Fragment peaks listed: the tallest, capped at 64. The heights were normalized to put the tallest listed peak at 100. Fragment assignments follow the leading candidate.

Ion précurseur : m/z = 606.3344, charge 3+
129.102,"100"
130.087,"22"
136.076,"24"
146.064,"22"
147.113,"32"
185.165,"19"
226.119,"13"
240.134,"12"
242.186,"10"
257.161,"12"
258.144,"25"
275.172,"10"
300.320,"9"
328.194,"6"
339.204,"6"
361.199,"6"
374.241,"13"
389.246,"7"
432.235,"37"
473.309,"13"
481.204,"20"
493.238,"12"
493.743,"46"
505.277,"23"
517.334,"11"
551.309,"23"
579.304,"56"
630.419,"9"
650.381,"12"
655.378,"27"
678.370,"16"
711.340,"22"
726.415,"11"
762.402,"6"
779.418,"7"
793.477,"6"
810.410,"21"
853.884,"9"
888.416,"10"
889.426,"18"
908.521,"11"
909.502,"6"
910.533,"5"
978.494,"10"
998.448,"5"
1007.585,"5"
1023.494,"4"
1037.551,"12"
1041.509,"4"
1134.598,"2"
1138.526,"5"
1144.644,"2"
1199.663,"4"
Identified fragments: y1 147.113, y7 655.378, y7²⁺ 328.194, y8 726.415, y10 910.533, y11 1007.585, b6 711.340, b7 810.410, b9 978.494, y1-H2O 129.102, y1-NH3 130.087
Likeliest peptide: [Acetyl]-ASRQPEVPALAPSGPLGK
Assignment confidence: 90%
Modified residues: acetylation on the N-terminus | Error: -1.6 ppm | Intensity explained: 31% | Bond coverage: 7 of 17 | Protein: Putative monooxygenase p33MONOX (P33monox, Q9DBN4) | Position in protein: 2-19 | Organism: Mus musculus | Observed mass: 1815.981 Da | Stretches of unproven order: A1-E6, P12-G17

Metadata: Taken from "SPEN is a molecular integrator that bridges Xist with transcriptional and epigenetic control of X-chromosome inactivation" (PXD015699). Organism of origin: Mus musculus. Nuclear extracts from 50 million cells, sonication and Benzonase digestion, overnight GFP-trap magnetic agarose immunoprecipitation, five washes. Sample details: material: nuclear extract; extract: GFP-trap immunoprecipitate. Cleavage enzyme: trypsin. The mass spectrometer used was Q Exactive HF-X, with HCD as the fragmentation method.